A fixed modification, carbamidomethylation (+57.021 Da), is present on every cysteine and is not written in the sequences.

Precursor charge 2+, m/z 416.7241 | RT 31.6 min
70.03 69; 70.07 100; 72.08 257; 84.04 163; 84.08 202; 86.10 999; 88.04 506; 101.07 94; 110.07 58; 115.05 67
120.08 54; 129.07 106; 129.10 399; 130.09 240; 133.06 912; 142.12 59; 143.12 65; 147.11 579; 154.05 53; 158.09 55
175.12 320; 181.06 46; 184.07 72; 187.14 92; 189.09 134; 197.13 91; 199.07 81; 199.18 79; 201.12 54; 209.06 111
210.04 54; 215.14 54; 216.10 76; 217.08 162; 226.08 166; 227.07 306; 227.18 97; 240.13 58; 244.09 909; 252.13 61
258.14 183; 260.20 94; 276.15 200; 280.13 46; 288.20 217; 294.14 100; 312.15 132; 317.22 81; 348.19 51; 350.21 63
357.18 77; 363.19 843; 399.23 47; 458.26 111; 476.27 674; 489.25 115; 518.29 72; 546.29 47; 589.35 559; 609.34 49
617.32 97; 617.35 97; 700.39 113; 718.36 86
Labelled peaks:
147.11: y1
276.15: y2
363.19: y3
476.27: y4
589.35: y5
244.09: b2
357.18: b3
129.10: y1-18
130.09: y1-17
258.14: y2-18
458.26: y4-18
700.39: y6-17
350.21: y6-18^2
226.08: b2-18
227.07: b2-17
88.04: a1
216.10: a2
189.09: int(SE-28)
199.07: int(SE-18)
199.18: int(IL-28)
201.12: int(LS)
217.08: int(SE)
227.18: int(IL)
84.04: Imm-E-18
84.08: Imm-K-17
86.10: Imm-L/I
101.07: Imm-Q
Best candidate: DQILSEK
P(correct): 99%
Alternatives: none
Modified residues: none; Molecular formula: C35H61N9O14; Calculated monoisotopic mass: 831.4338 Da; Mass error: -0.2 ppm; Intensity explained: 66%; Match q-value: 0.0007; Source protein: Microtubule-associated protein 1A (Map1a, Q9QYR6); Residues: 1356-1362; Taxon: Mus musculus

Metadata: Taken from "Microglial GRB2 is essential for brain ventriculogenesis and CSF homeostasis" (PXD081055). organism=Mus musculus. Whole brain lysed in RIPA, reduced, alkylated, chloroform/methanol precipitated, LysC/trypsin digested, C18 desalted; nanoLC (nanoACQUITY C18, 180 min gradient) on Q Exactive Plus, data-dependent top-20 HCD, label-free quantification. Cleavage enzyme: trypsin. The measurements used Q Exactive Plus as the mass spectrometer and HCD for fragmentation.